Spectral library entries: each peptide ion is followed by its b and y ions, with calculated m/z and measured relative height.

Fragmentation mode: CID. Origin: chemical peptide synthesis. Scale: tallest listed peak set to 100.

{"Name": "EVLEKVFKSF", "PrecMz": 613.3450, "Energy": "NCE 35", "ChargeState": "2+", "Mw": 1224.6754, "data": [[229.1183, 18, "b2"], [253.1183, 58, "y2"], [300.1736, 1, "b5^2"], [314.1787, 1, "y5^2"], [342.2024, 7, "b3"], [349.7078, 1, "b6^2"], [378.2262, 8, "y6^2"], [381.2133, 28, "y3"], [423.2420, 1, "b7^2"], [442.7475, 5, "y7^2"], [471.2449, 18, "b4"], [487.2895, 10, "b8^2"], [499.2895, 100, "y8^2"], [528.2817, 40, "y4"], [530.8055, 72, "b9^2"], [548.8237, 40, "y9^2"], [599.3399, 11, "b5"], [627.3501, 27, "y5"], [698.4083, 32, "b6"], [755.4450, 54, "y6"], [845.4767, 37, "b7"], [884.4876, 38, "y7"], [973.5717, 44, "b8"], [997.5717, 46, "y8"], [1060.6038, 5, "b9"], [1096.6401, 1, "y9"]]}

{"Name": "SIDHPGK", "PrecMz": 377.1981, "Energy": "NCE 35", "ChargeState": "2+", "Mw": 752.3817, "data": [[147.1128, 1, "y1"], [201.1234, 18, "b2"], [204.1343, 1, "y2"], [227.1082, 1, "b4^2"], [275.6346, 1, "b5^2"], [277.1401, 4, "y5^2"], [301.1870, 28, "y3"], [304.1454, 1, "b6^2"], [316.1503, 6, "b3"], [333.6821, 5, "y6^2"], [438.2459, 11, "y4"], [453.2092, 16, "b4"], [550.2620, 1, "b5"], [553.2729, 100, "y5"], [607.2834, 2, "b6"], [666.3569, 1, "y6"]]}

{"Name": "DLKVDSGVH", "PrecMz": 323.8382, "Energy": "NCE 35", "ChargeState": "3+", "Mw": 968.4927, "data": [[128.0762, 5, "y2^2"], [156.0768, 34, "y1"], [179.1103, 1, "b3^2"], [200.1030, 6, "y4^2"], [228.6445, 2, "b4^2"], [229.1183, 18, "b2"], [255.1452, 6, "y2"], [257.6164, 4, "y5^2"], [286.1579, 12, "b5^2"], [307.1506, 13, "y6^2"], [312.1666, 96, "y3"], [329.6740, 1, "b6^2"], [357.2133, 3, "b3"], [358.1847, 2, "b7^2"], [371.1981, 100, "y7^2"], [399.1987, 15, "y4"], [427.7402, 9, "y8^2"], [456.2816, 4, "b4"], [514.2256, 3, "y5"], [571.3086, 2, "b5"], [613.2940, 1, "y6"], [658.3406, 1, "b6"], [715.3621, 1, "b7"], [854.4730, 1, "y8"]]}

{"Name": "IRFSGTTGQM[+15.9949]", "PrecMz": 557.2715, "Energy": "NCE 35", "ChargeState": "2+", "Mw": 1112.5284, "data": [[166.0532, 19, "y1"], [270.1924, 26, "b2"], [294.1118, 10, "y2"], [351.1333, 37, "y3"], [382.2085, 1, "b7^2"], [410.7192, 1, "b8^2"], [417.2609, 14, "b3"], [452.1810, 47, "y4"], [474.7485, 14, "b9^2"], [500.7295, 4, "y9^2"], [504.2929, 32, "b4"], [561.3143, 1, "b5"], [610.2501, 19, "y6"], [662.3621, 57, "b6"], [697.2821, 11, "y7"], [763.4097, 61, "b7"], [820.4312, 28, "b8"], [844.3505, 39, "y8"], [948.4897, 100, "b9"], [1000.4517, 2, "y9"]]}

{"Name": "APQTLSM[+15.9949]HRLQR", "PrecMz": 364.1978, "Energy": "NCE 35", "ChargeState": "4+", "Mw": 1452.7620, "data": [[152.0924, 1, "y2^2"], [169.0972, 2, "b2"], [175.1190, 1, "y1"], [191.4591, 1, "y4^3"], [208.6344, 1, "y3^2"], [237.1454, 1, "y5^3"], [286.1572, 1, "y6^3"], [286.6850, 1, "y4^2"], [297.1557, 1, "b3"], [303.1775, 1, "y2"], [315.1679, 1, "y7^3"], [346.8432, 100, "b9^3"], [352.8625, 1, "y8^3"], [355.2144, 34, "y5^2"], [384.5378, 1, "b10^3"], [398.2034, 3, "b4"], [416.2616, 1, "y3"], [427.2240, 1, "b11^3"], [429.2313, 7, "y10^3"], [441.7105, 1, "b8^2"], [461.5822, 49, "y11^3"], [472.2482, 11, "y7^2"], [511.2875, 1, "b5"], [519.7611, 1, "b9^2"], [528.7902, 2, "y8^2"], [576.3032, 1, "b10^2"], [579.3140, 3, "y9^2"], [598.3195, 1, "b6"], [640.3324, 1, "b11^2"], [643.3433, 1, "y10^2"], [691.8697, 1, "y11^2"], [709.4216, 1, "y5"], [745.3549, 1, "b7"]]}

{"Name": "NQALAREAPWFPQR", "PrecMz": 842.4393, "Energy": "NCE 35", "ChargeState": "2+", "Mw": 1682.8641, "data": [[243.1088, 7, "b2"], [303.1775, 3, "y2"], [314.1459, 17, "b3"], [392.2090, 2, "b7^2"], [400.2303, 37, "y3"], [427.2299, 5, "b4"], [427.7276, 5, "b8^2"], [451.2376, 2, "y7^2"], [476.2540, 3, "b9^2"], [498.2671, 4, "b5"], [547.2987, 18, "y4"], [569.2936, 3, "b10^2"], [593.8094, 7, "y9^2"], [629.3280, 10, "y10^2"], [654.3682, 23, "b6"], [685.8701, 13, "y11^2"], [691.3542, 4, "b12^2"], [721.3886, 21, "y12^2"], [733.3780, 7, "y5"], [755.3835, 23, "b13^2"], [783.4108, 66, "b7"], [785.4178, 15, "y13^2"], [830.4308, 83, "y6"], [854.4479, 33, "b8"], [901.4679, 88, "y7"], [951.5007, 4, "b9"], [1030.5105, 46, "y8"], [1137.5800, 30, "b10"], [1186.6116, 3, "y9"], [1257.6487, 28, "y10"], [1284.6484, 100, "b11"], [1370.7328, 1, "y11"], [1381.7012, 4, "b12"], [1441.7699, 1, "y12"], [1509.7598, 26, "b13"]]}

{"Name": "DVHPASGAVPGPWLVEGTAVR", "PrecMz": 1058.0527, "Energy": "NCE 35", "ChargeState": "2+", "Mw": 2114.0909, "data": [[345.2245, 1, "y3"], [352.1616, 5, "b3"], [446.2722, 1, "y4"], [449.2143, 1, "b4"], [466.2352, 1, "b10^2"], [494.7460, 1, "b11^2"], [503.2936, 3, "y5"], [520.2514, 2, "b5"], [564.3140, 1, "y10^2"], [592.8248, 1, "y11^2"], [607.2834, 2, "b6"], [632.3362, 3, "y6"], [636.3120, 1, "b13^2"], [641.3511, 1, "y12^2"], [664.3049, 1, "b7"], [690.8853, 1, "y13^2"], [692.8541, 1, "b14^2"], [731.4046, 2, "y7"], [735.3420, 14, "b8"], [742.3882, 1, "b15^2"], [798.4307, 1, "y16^2"], [834.4105, 53, "b9"], [835.4203, 15, "b17^2"], [844.4887, 1, "y8"], [882.4756, 13, "y18^2"], [885.9441, 1, "b18^2"], [931.4632, 1, "b10"], [951.0051, 13, "y19^2"], [970.9969, 1, "b20^2"], [988.4847, 1, "b11"], [1030.5680, 1, "y9"], [1127.6207, 3, "y10"], [1184.6422, 3, "y11"], [1271.6167, 1, "b13"], [1281.6949, 100, "y12"], [1380.7634, 10, "y13"], [1384.7008, 2, "b14"], [1451.8005, 3, "y14"], [1483.7692, 2, "b15"], [1508.8220, 6, "y15"], [1595.8540, 5, "y16"], [1612.8118, 2, "b16"], [1666.8911, 3, "y17"], [1669.8333, 1, "b17"], [1763.9438, 25, "y18"], [1770.8810, 1, "b18"], [1841.9181, 1, "b19"], [1940.9865, 1, "b20"]]}

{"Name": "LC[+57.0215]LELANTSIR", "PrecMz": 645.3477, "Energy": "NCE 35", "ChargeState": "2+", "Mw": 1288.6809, "data": [[274.1220, 43, "b2"], [288.2030, 13, "y2"], [331.1850, 4, "y6^2"], [375.2350, 19, "y3"], [387.2061, 31, "b3"], [452.2484, 11, "y8^2"], [476.2827, 24, "y4"], [508.7904, 10, "y9^2"], [516.2487, 51, "b4"], [588.8057, 92, "y10^2"], [590.3256, 72, "y5"], [629.3327, 100, "b5"], [661.3628, 68, "y6"], [700.3698, 49, "b6"], [774.4468, 57, "y7"], [814.4128, 11, "b7"], [903.4894, 55, "y8"], [915.4604, 19, "b8"], [1002.4924, 10, "b9"], [1016.5735, 85, "y9"], [1115.5765, 72, "b10"]]}

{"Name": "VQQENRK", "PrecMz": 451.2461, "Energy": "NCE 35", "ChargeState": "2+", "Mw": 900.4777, "data": [[147.1128, 6, "y1"], [228.1343, 26, "b2"], [273.6534, 3, "y4^2"], [303.2139, 5, "y2"], [337.6826, 10, "y5^2"], [401.7119, 36, "y6^2"], [417.2568, 21, "y3"], [485.2354, 28, "b4"], [546.2994, 28, "y4"], [599.2784, 1, "b5"], [674.3580, 100, "y5"], [755.3795, 11, "b6"], [802.4166, 3, "y6"]]}

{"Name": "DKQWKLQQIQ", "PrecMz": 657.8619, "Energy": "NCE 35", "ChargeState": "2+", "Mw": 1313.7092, "data": [[244.1292, 10, "b2"], [260.1605, 16, "y2"], [372.1878, 19, "b3"], [379.2320, 1, "y6^2"], [388.2191, 9, "y3"], [400.2267, 1, "b6^2"], [464.2560, 2, "b7^2"], [472.2716, 1, "y7^2"], [516.2776, 9, "y4"], [528.2853, 10, "b8^2"], [536.3009, 3, "y8^2"], [558.2671, 38, "b4"], [584.8273, 100, "b9^2"], [600.3484, 36, "y9^2"], [629.3617, 19, "y5"], [686.3621, 27, "b5"], [757.4567, 35, "y6"], [799.4461, 35, "b6"], [927.5047, 33, "b7"], [943.5359, 56, "y7"], [1055.5632, 37, "b8"], [1071.5946, 30, "y8"], [1168.6473, 37, "b9"]]}

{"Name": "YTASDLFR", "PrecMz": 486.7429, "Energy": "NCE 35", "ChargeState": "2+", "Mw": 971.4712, "data": [[175.1190, 2, "y1"], [265.1183, 36, "b2"], [275.6528, 1, "y4^2"], [319.1689, 2, "y5^2"], [322.1874, 6, "y2"], [336.1554, 1, "b3"], [354.6874, 2, "y6^2"], [405.2112, 3, "y7^2"], [423.1874, 2, "b4"], [435.2714, 6, "y3"], [538.2144, 3, "b5"], [550.2984, 8, "y4"], [637.3304, 25, "y5"], [651.2985, 2, "b6"], [708.3675, 100, "y6"], [798.3668, 2, "b7"], [809.4152, 12, "y7"]]}

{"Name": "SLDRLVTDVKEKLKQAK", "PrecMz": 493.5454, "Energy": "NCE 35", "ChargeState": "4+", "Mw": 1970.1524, "data": [[147.1128, 1, "y1"], [158.7727, 1, "y4^3"], [201.1234, 5, "b2"], [218.1499, 1, "y2"], [236.6293, 1, "b4^2"], [237.6554, 1, "y4^2"], [239.1657, 1, "y6^3"], [282.1799, 1, "y7^3"], [293.1714, 3, "b5^2"], [294.1974, 4, "y5^2"], [316.1503, 1, "b3"], [324.8782, 2, "y8^3"], [342.7056, 3, "b6^2"], [346.2085, 2, "y3"], [357.9010, 100, "y9^3"], [358.2449, 100, "y6^2"], [376.5522, 1, "b10^3"], [393.2294, 2, "b7^2"], [396.2433, 4, "y10^3"], [419.5663, 1, "b11^3"], [422.7662, 9, "y7^2"], [429.9259, 19, "y11^3"], [450.7429, 3, "b8^2"], [462.2647, 2, "b12^3"], [462.9487, 6, "y12^3"], [472.2514, 12, "b4"], [474.3035, 32, "y4"], [486.8137, 6, "y8^2"], [500.2771, 1, "b9^2"], [500.6434, 1, "y13^3"], [536.3478, 29, "y9^2"], [542.6577, 4, "b14^3"], [552.6771, 9, "y14^3"], [564.3246, 2, "b10^2"], [585.3355, 68, "b5"], [585.3439, 68, "b15^3"], [591.0194, 52, "y15^3"], [593.8613, 27, "y10^2"], [609.0229, 11, "b16^3"], [628.7141, 24, "y16^3"], [628.8459, 24, "b11^2"], [644.3852, 89, "y11^2"], [684.4039, 14, "b6"], [692.8934, 3, "b12^2"], [693.9194, 8, "y12^2"], [715.4825, 2, "y6"], [749.4354, 1, "b13^2"], [750.4614, 1, "y13^2"], [785.4516, 1, "b7"], [813.4828, 3, "b14^2"], [828.5120, 1, "y14^2"], [844.5251, 3, "y7"], [900.4785, 22, "b8"], [942.5675, 1, "y16^2"], [972.6201, 1, "y8"], [999.5469, 1, "b9"], [1071.6885, 1, "y9"]]}